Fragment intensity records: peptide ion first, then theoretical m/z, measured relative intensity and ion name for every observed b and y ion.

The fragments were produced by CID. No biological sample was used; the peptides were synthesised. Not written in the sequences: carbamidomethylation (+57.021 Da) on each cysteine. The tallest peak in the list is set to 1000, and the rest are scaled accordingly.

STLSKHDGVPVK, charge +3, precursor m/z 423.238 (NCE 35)
1022.53   1 = b10, 966.54   1 = y9, 925.47   11 = b9, 879.50   1 = y8, 826.41   1 = b8, 769.38   1 = b7, 751.41   41 = y7, 654.36   2 = b6
614.35   57 = y6, 590.84   57 = y11^2+, 561.30   77 = b11^2+, 540.31   1000 = y10^2+, 517.30   5 = b5, 511.77   37 = b10^2+, 499.32   66 = y5, 483.77   182 = y9^2+
463.24   48 = b9^2+, 442.30   6 = y4, 440.26   32 = y8^2+, 413.71   8 = b8^2+, 389.20   6 = b4, 385.20   48 = b7^2+, 376.21   89 = y7^2+, 343.23   80 = y3
327.68   24 = b6^2+, 307.68   2 = y6^2+, 302.17   3 = b3, 259.15   1 = b5^2+, 250.17   1 = y5^2+, 246.18   3 = y2, 221.65   1 = y4^2+, 189.09   97 = b2
172.12   5 = y3^2+, 147.11   36 = y1

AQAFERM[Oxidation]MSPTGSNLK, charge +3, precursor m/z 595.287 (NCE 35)
1081.50   3 = y10, 1068.46   91 = b9, 981.43   26 = b8, 934.47   10 = y9, 856.91   2 = y15^2+, 850.39   5 = b7, 819.37   21 = b15^2+, 803.43   54 = y8
792.88   1000 = y14^2+, 762.83   13 = b14^2+, 757.36   241 = y13^2+, 716.39   517 = y7, 705.81   16 = b13^2+, 703.35   11 = b6, 683.83   48 = y12^2+, 662.29   2 = b12^2+
633.78   21 = b11^2+, 619.34   77 = y6, 619.30   77 = y11^2+, 547.25   15 = b5, 541.25   16 = y10^2+, 534.73   328 = b9^2+, 518.29   89 = y5, 491.22   83 = b8^2+
467.74   17 = y9^2+, 461.27   29 = y4, 425.70   16 = b7^2+, 418.21   32 = b4, 402.22   35 = y8^2+, 374.24   9 = y3, 358.70   217 = y7^2+, 352.18   3 = b6^2+
310.17   4 = y6^2+, 271.14   49 = b3, 260.20   8 = y2, 231.14   3 = y4^2+, 200.10   70 = b2

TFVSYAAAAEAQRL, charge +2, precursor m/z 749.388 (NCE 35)
1366.68   3 = b13, 1249.65   27 = y12, 1210.57   87 = b12, 1150.59   69 = y11, 1082.52   78 = b11, 1063.55   35 = y10, 1011.48   110 = b10, 900.49   124 = y9
882.44   114 = b9, 829.45   152 = y8, 811.40   87 = b8, 758.42   166 = y7, 740.36   34 = b7, 687.38   226 = y6, 683.84   1000 = b13^2+, 669.32   71 = b6
625.33   34 = y12^2+, 616.34   245 = y5, 598.29   30 = b5, 532.28   1 = y10^2+, 487.30   168 = y4, 450.75   1 = y9^2+, 435.22   10 = b4, 416.26   73 = y3
415.23   1 = y8^2+, 348.19   16 = b3, 288.20   71 = y2, 249.12   19 = b2

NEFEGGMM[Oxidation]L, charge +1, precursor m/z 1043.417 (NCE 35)
929.37   159 = y8, 912.32   1000 = b8, 800.33   701 = y7, 765.29   713 = b7, 653.26   374 = y6, 634.25   131 = b6, 577.23   18 = b5, 524.22   397 = y5
520.20   50 = b4, 467.20   53 = y4, 410.18   100 = y3, 391.16   57 = b3

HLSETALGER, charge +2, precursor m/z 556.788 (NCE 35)
975.51   237 = y9, 938.46   45 = b9, 862.43   1000 = y8, 809.42   8 = b8, 775.39   172 = y7, 752.39   33 = b7, 646.35   157 = y6, 639.31   20 = b6
568.27   14 = b5, 545.30   49 = y5, 488.26   20 = y9^2+, 474.27   32 = y4, 469.73   4 = b9^2+, 467.22   71 = b4, 405.21   4 = b8^2+, 388.20   4 = y7^2+
376.70   1 = b7^2+, 361.18   30 = y3, 338.18   21 = b3, 320.16   43 = b6^2+, 304.16   6 = y2, 273.16   2 = y5^2+, 251.15   363 = b2, 175.12   28 = y1